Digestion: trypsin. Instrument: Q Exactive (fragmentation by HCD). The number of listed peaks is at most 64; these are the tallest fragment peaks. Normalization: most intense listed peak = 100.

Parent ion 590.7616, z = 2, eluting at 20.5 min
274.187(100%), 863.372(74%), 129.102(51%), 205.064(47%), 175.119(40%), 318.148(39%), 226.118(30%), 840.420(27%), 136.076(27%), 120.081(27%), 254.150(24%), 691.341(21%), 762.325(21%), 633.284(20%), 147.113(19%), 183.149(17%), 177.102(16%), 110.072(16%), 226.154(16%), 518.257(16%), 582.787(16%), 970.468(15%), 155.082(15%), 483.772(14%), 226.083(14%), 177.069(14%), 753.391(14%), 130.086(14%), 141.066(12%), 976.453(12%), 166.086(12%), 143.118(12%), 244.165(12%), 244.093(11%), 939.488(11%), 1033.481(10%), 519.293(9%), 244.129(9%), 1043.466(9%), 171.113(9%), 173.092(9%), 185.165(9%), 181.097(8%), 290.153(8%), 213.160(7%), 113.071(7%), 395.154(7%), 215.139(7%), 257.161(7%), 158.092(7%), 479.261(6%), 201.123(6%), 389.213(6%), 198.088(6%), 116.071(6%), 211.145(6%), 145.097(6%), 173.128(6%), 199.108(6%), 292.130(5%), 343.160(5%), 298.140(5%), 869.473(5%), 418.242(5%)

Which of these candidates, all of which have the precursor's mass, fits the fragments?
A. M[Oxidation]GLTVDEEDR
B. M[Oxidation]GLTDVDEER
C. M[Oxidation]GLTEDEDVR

C fits best. The b and y ions that match come to 9 for A, 8 for B and 11 for C.

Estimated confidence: confident
Marked peaks: y_2 = 274.187; y_7 = 863.372; b_2 = 205.064; y_1 = 175.119; b_3 = 318.148; b_3-CH4SO = 254.150; y_6 = 762.325; y_5 = 633.284; y_4 = 518.257; a_2 = 177.069; b_2-CH4SO = 141.066; y_8 = 976.453; GL-CO internal = 143.118; y_9 = 1033.481; GL internal = 171.113; a_3 = 290.153; LT internal = 215.139; y_2-NH3 = 257.161; y_1-NH3 = 158.092; y_3 = 389.213